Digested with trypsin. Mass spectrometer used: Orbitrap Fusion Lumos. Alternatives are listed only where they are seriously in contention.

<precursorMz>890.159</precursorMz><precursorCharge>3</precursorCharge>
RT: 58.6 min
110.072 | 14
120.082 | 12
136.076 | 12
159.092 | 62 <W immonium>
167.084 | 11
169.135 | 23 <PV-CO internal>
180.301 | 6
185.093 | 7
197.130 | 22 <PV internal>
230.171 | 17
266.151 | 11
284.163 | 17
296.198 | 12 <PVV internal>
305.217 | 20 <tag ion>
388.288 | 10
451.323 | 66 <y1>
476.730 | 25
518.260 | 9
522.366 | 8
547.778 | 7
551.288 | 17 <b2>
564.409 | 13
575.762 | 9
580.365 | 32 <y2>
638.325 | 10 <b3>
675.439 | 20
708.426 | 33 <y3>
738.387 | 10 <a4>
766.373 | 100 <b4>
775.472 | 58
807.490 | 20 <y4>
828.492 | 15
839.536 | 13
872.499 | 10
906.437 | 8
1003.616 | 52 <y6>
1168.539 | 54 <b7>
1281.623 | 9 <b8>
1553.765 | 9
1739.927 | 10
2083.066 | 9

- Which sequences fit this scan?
  [+304.2071]-MDSQWTDLLTGIPVVQEK[+304.2071]
Assignment confidence: almost certain, 99%